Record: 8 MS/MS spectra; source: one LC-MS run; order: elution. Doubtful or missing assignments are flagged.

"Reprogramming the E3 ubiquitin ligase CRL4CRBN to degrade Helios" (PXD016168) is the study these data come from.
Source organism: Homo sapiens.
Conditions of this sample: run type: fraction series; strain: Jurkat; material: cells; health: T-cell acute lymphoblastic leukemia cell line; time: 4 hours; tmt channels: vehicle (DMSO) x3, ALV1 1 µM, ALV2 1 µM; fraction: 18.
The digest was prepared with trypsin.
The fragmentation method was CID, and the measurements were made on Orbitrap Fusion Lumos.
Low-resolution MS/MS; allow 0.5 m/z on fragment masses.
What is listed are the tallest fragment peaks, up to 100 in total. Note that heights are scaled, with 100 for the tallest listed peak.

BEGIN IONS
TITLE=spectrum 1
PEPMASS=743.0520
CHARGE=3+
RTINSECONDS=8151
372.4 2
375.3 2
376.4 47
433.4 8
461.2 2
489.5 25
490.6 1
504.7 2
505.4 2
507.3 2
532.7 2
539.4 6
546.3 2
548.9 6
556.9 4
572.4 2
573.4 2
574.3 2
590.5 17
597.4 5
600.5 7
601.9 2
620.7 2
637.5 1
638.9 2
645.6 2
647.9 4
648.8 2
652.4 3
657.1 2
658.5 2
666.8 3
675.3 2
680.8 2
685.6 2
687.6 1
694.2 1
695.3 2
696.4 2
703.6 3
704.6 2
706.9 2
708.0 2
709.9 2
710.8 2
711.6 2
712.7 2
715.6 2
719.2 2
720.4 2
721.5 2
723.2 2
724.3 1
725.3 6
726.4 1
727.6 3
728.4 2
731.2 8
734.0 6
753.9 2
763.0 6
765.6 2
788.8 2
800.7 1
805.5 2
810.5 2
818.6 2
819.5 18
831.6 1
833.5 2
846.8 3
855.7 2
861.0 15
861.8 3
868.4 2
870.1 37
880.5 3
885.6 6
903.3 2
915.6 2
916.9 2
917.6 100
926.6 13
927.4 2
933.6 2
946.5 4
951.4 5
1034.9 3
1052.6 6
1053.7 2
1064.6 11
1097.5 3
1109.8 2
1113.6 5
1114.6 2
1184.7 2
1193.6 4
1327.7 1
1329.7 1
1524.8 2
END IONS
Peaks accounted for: none
Candidate peptides: no reliable match

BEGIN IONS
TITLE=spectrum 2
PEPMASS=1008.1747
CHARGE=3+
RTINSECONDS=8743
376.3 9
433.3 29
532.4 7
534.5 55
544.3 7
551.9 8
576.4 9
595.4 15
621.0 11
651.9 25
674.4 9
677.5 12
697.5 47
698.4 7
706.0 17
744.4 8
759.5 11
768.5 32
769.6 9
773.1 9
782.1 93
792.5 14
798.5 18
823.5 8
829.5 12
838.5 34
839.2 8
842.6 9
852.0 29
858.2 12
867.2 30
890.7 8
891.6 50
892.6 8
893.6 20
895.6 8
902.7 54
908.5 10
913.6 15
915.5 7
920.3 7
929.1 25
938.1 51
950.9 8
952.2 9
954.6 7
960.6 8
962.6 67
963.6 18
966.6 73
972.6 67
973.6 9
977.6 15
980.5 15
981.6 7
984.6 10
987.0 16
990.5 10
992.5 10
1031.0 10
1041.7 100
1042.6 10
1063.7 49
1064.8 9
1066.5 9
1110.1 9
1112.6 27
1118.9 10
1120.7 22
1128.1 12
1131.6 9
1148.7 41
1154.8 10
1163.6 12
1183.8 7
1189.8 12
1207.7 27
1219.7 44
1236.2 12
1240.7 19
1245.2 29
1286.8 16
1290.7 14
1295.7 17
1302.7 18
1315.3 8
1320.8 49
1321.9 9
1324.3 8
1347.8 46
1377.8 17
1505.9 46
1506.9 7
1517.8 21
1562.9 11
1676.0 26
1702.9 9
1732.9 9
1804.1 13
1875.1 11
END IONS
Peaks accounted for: 376.3 y1; 433.3 y2; 534.5 y3; 697.5 y4; 768.5 y5; 1148.7 y8; 1219.7 y9; 1290.7 y10; 1347.8 y11; 674.4 y11 2+; 1517.8 y13; 759.5 y13 2+; 823.5 y14 2+; 1702.9 y15; 852.0 y15 2+; 908.5 y16 2+; 952.2 y17 2+; 980.5 y18 2+; 1031.0 y19 2+; 1066.5 y20 2+; 576.4 b3; 677.5 b4; 792.5 b5; 891.6 b6; 962.6 b7; 1063.7 b8; 532.4 b8 2+; 1120.7 b9; 1207.7 b10; 1320.8 b11; 1377.8 b12; 1505.9 b13; 1562.9 b14; 782.1 b14 2+; 1676.0 b15; 838.5 b15 2+; 1732.9 b16; 867.2 b16 2+; 1804.1 b17; 902.7 b17 2+; 1875.1 b18; 938.1 b18 2+; 1128.1 b21 2+; 1163.6 b22 2+; 1245.2 b23 2+; 1295.7 b24 2+; 913.6 y6-H2O; 1131.6 y8-NH3; 1189.8 b10-H2O; 1302.7 b11-H2O; 744.4 b13-H2O 2+; 773.1 b14-H2O 2+; 829.5 b15-H2O 2+; 858.2 b16-H2O 2+; 893.6 b17-H2O 2+; 929.1 b18-H2O 2+; 1154.8 b22-H2O 2+; 1236.2 b23-H2O 2+; 1286.8 b24-H2O 2+; 1315.3 b25-H2O 2+; 698.4 y4 M+1; 769.6 y5 M+1; 892.6 b6 M+1; 963.6 b7 M+1; 1064.8 b8 M+1; 1321.9 b11 M+1; 1506.9 b13 M+1
Candidate peptides:
1) (+229.16)-QAFTDVATGSLGQGLGAAC(+57.02)GM(+31.99)AYTGK(+229.16) [0.90]
Modified residues: a TMT 6/10/11-plex tag on the N-terminus, carbamidomethylation on C19, dioxidation on M21 and a TMT 6/10/11-plex tag on K26 | Intensity explained: 72% | Protein match: Transketolase (TKT, P29401) | Order not shown by the fragments: Q1-F3, C19-M21

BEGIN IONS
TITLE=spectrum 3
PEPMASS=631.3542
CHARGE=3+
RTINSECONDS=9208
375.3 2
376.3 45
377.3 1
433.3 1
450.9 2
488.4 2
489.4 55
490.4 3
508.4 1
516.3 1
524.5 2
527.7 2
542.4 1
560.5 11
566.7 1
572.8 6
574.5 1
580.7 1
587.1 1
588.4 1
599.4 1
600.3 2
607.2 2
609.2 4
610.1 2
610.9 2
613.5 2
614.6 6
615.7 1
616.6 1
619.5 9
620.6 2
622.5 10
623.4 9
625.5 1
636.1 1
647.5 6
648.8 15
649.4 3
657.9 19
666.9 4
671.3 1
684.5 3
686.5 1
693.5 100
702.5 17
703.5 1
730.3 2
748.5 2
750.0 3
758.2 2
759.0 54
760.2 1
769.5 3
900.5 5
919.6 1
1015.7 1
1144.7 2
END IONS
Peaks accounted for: 376.3 y1; 489.4 y2; 560.5 y3; 647.5 y4; 769.5 b5; 900.5 b6; 1144.7 b8; 572.8 b8 2+; 666.9 b10 2+; 702.5 b11 2+; 759.0 b12 2+; 622.5 b4-H2O; 614.6 b9-H2O 2+; 657.9 b10-H2O 2+; 693.5 b11-H2O 2+; 750.0 b12-H2O 2+; 377.3 y1 M+1; 490.4 y2 M+1
Candidate peptides:
1) (+229.16)-PSILEMDETSALK(+229.16) [0.99]
Modified residues: a TMT 6/10/11-plex tag on the N-terminus and a TMT 6/10/11-plex tag on K13 | Intensity explained: 79% | Protein match: Integrin alpha-4 (ITGA4, P13612) | Order not shown by the fragments: P1-E5, D7-E8

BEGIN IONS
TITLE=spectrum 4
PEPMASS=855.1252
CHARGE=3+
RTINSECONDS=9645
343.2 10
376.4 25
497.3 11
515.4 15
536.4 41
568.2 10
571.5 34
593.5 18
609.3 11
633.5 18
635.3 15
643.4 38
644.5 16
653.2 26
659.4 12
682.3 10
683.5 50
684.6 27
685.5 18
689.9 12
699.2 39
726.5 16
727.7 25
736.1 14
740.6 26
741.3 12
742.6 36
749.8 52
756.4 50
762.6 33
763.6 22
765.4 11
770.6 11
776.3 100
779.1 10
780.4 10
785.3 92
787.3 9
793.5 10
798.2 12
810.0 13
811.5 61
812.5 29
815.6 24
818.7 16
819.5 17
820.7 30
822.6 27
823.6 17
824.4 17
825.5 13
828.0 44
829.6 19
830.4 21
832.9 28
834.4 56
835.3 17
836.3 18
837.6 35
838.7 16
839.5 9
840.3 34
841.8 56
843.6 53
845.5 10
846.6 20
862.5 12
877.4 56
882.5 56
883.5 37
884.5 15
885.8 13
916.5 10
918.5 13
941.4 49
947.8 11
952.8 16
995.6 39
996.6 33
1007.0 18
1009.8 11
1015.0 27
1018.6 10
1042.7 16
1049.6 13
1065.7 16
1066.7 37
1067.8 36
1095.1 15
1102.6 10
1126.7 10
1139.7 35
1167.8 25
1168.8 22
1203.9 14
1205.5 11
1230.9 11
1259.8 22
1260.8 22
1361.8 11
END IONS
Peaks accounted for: 376.4 y1; 536.4 y2; 683.5 y3; 811.5 y4; 882.5 y5; 995.6 y6; 1066.7 y7; 1167.8 y8; 653.2 y9 2+; 829.6 b6; 916.5 b7; 699.2 b11 2+; 749.8 b12 2+; 785.3 b13 2+; 841.8 b14 2+; 877.4 b15 2+; 941.4 b16 2+; 793.5 y4-H2O; 1049.6 y7-NH3; 684.6 y3 M+1; 883.5 y5 M+1; 1168.8 y8 M+1
Candidate peptides:
1) (+229.16)-ISNTAISIS(+27.99)DHTALAQFC(+57.02)K(+229.16) [0.85]
2) another sequence or form [0.15]
Modified residues: a TMT 6/10/11-plex tag on the N-terminus, formylation on S9, carbamidomethylation on C18 and a TMT 6/10/11-plex tag on K19 | Intensity explained: 34% | Protein match: Trifunctional purine biosynthetic protein adenosine-3 (GART, P22102) | Order not shown by the fragments: I1-I6, I8-D10

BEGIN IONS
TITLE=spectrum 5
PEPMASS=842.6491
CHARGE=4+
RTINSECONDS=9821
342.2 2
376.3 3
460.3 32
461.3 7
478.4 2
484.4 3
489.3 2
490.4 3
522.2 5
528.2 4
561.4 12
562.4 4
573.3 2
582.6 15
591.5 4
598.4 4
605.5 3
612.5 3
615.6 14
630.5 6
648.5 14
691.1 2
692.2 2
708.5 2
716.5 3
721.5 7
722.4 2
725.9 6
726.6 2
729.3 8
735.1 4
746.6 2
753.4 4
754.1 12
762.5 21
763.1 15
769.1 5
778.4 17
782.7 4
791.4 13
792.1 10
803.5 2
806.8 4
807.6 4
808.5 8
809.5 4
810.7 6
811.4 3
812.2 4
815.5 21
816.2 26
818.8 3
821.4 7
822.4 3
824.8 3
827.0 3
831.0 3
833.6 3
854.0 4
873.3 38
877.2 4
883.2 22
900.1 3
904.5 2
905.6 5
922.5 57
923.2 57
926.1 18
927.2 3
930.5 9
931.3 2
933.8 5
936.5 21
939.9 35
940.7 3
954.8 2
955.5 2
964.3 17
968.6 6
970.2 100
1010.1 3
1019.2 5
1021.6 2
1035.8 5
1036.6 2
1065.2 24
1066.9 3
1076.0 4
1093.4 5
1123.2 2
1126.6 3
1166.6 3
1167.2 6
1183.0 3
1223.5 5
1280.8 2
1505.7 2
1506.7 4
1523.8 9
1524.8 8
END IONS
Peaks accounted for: 460.3 y4; 561.4 y5; 721.5 y6; 808.5 y7; 922.5 y8; 1523.8 y13; 762.5 y13 2+; 812.2 y14 2+; 598.4 b3; 873.3 b13 2+; 582.6 b13 3+; 615.6 b14 3+; 1093.4 b17 2+; 1166.6 b18 2+; 778.4 b18 3+; 816.2 b19 3+; 883.2 b21 3+; 936.5 b22 3+; 970.2 b23 3+; 1065.2 b26 3+; 815.5 b5-NH3; 791.4 b12 2+ or y7-NH3; 930.5 b6-NH3 or b22-H2O 3+; 461.3 y4 M+1; 562.4 y5 M+1; 722.4 y6 M+1; 809.5 y7 M+1; 1524.8 y13 M+1
Candidate peptides:
1) (+229.16)-RPDHPDFDASTLYVPEDFLNSC(+57.02)TPGMR via the M+1 peak [0.98]
Modified residues: a TMT 6/10/11-plex tag on the N-terminus and carbamidomethylation on C22 | Intensity explained: 56% | Protein match: DNA mismatch repair protein Msh6 (MSH6, P52701) | Order not shown by the fragments: R1-D3, H4-Y13, P15-D17, P24-M26

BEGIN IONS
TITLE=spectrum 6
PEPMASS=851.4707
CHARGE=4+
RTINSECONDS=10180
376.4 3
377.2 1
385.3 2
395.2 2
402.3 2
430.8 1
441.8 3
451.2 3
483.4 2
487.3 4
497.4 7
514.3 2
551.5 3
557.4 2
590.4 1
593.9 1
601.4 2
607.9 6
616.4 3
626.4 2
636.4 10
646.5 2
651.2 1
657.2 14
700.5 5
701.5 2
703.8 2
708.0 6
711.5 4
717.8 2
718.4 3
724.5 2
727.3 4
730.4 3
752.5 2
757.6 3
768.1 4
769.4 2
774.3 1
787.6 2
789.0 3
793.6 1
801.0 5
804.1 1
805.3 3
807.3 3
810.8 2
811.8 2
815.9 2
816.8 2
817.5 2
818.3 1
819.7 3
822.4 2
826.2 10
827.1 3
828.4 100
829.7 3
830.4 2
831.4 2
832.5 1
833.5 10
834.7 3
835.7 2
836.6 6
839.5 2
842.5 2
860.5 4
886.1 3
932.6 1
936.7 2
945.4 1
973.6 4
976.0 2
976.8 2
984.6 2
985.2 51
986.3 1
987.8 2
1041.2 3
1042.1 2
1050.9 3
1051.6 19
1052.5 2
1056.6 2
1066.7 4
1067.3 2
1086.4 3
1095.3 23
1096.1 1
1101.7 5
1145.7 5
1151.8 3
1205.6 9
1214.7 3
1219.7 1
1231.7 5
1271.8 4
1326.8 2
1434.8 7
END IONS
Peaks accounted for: 752.5 y4; 708.0 y10 2+; 836.6 y13 2+; 886.1 y14 2+; 985.2 y16 2+; 657.2 y16 3+; 1066.7 y17 2+; 1095.3 y18 2+; 1151.8 y19 2+; 700.5 b5; 860.5 b6; 973.6 b7; 1101.7 b8; 1214.7 b9; 1271.8 b10; 636.4 b10 2+; 1434.8 b11; 497.4 b3-NH3; 842.5 b6-H2O; 701.5 b5 M+1
Candidate peptides:
1) (+229.16)-NVASVC(+57.02)LQIGYPTVASVPHSIIN(+0.98)GYK(+229.16)R [0.90]
Modified residues: a TMT 6/10/11-plex tag on the N-terminus, carbamidomethylation on C6, deamidation on N23 and a TMT 6/10/11-plex tag on K26 | Intensity explained: 34% | Protein match: Large ribosomal subunit protein uL10 (RPLP0, P05388) | Order not shown by the fragments: N1-V5, P12-T13, A15-V17, P18-N23, G24-R27

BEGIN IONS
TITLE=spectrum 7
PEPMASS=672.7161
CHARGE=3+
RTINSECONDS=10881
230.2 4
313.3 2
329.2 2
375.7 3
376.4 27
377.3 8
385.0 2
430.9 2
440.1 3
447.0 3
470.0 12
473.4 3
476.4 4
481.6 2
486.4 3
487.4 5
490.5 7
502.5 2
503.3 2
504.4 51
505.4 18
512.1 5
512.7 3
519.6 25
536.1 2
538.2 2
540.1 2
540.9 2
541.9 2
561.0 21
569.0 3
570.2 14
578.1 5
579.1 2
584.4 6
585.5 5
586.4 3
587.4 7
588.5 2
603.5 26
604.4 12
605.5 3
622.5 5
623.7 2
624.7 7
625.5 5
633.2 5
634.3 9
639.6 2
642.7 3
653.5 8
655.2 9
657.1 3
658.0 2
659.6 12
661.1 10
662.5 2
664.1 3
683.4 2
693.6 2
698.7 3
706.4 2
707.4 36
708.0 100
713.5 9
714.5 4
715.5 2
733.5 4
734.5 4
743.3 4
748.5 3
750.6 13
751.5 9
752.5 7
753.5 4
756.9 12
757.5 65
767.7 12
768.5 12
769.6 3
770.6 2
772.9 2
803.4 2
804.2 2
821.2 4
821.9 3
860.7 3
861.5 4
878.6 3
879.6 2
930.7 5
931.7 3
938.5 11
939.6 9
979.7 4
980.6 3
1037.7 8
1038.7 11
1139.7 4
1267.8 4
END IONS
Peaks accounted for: 376.4 y1; 504.4 y2; 603.5 y3; 750.6 y4; 878.6 y5; 979.7 y6; 584.4 b4; 938.5 b7; 470.0 b7 2+; 1037.7 b8; 519.6 b8 2+; 570.2 b9 2+; 634.3 b10 2+; 707.4 b11 2+; 756.9 b12 2+; 486.4 y2-H2O; 487.4 y2-NH3; 733.5 y4-NH3; 659.6 y9-H2O 2+; 561.0 b9-H2O 2+; 377.3 y1 M+1; 505.4 y2 M+1; 604.4 y3 M+1; 879.6 y5 M+1
Candidate peptides:
1) (+229.16)-PAGEPAWVTQFVQK(+229.16) [0.99]
Modified residues: a TMT 6/10/11-plex tag on the N-terminus and a TMT 6/10/11-plex tag on K14 | Intensity explained: 43% | Order not shown by the fragments: P1-E4, P5-W7

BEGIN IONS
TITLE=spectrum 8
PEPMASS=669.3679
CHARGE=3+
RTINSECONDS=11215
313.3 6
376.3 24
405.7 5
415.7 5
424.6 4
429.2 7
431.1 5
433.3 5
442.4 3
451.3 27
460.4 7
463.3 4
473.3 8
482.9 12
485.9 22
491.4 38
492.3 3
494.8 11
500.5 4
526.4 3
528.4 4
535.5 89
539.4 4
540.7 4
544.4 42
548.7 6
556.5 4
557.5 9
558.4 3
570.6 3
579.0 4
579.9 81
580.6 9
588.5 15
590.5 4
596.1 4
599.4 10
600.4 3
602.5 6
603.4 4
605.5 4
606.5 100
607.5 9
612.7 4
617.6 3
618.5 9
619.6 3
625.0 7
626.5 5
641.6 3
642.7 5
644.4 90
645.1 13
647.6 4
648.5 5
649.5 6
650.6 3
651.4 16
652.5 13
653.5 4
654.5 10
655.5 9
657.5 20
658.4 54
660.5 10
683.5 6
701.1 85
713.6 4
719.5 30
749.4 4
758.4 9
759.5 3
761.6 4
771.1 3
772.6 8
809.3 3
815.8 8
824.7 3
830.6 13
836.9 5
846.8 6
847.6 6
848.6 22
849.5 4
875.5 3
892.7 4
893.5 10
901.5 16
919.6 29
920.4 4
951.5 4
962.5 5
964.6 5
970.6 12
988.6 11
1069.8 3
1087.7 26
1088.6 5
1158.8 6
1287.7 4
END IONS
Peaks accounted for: 376.3 y1; 491.4 y2; 606.5 y3; 719.5 y4; 848.6 y5; 919.6 y6; 442.4 b2; 557.5 b3; 830.6 b5; 901.5 b6; 988.6 b7; 494.8 b7 2+; 1087.7 b8; 544.4 b8 2+; 579.9 b9 2+; 1287.7 b10; 644.4 b10 2+; 701.1 b11 2+; 758.4 b12 2+; 473.3 y2-H2O; 539.4 b3-H2O; 970.6 b7-H2O; 485.9 b7-H2O 2+; 535.5 b8-H2O 2+; 451.3 b6 2+ or y6-H2O 2+; 492.3 y2 M+1; 558.4 b3 M+1; 607.5 y3 M+1; 849.5 y5 M+1; 920.4 y6 M+1; 1088.6 b8 M+1
Candidate peptides:
1) (+229.16)-LVDLC(+57.02)ASVAELDDK(+229.16) [0.99]
Modified residues: a TMT 6/10/11-plex tag on the N-terminus, carbamidomethylation on C5 and a TMT 6/10/11-plex tag on K14 | Intensity explained: 64% | Protein match: Nuclear pore complex protein Nup93 (NUP93, Q8N1F7) | Order not shown by the fragments: L1-V2, L4-C5